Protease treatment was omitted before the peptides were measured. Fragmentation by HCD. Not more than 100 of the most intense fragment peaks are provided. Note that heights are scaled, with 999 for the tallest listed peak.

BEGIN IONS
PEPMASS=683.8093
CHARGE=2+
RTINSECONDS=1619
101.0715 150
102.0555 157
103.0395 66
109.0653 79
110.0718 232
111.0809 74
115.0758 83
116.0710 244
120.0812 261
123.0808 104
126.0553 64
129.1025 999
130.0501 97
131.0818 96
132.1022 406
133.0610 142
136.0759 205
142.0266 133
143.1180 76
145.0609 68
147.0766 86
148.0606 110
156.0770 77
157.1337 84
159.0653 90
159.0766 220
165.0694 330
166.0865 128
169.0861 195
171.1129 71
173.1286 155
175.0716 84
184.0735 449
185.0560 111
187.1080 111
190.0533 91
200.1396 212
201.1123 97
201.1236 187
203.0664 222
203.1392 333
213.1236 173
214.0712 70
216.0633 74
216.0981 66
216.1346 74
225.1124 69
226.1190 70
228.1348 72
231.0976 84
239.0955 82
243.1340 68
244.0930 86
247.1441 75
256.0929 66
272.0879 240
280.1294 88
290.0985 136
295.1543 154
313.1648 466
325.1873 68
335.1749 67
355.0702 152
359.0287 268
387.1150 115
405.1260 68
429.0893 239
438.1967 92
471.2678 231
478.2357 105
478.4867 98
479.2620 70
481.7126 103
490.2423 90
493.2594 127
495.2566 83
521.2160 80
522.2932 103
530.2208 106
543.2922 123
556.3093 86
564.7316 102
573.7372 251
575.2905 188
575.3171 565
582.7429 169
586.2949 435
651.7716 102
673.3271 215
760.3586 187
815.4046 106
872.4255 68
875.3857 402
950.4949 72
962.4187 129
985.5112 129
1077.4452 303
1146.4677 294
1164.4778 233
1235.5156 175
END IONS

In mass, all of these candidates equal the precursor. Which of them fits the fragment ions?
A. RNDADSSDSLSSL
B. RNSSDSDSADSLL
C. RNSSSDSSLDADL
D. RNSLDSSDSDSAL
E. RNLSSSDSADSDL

Answer: D

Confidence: 0.99
Assignments: y1 at 132.1022, y2 at 203.1392, b4 at 471.2678, b5 at 586.2949, b6 at 673.3271, b7 at 760.3586, b8 at 875.3857, b8^2 at 438.1967, b9 at 962.4187, b9^2 at 481.7126, b10 at 1077.4452, b11 at 1164.4778, b11^2 at 582.7429, b12 at 1235.5156, b10-H2O^2 at 530.2208, b11-H2O at 1146.4677, b11-H2O^2 at 573.7372, int. DSS-H2O at 272.0879, int. DSS at 290.0985, int. DSSD at 405.1260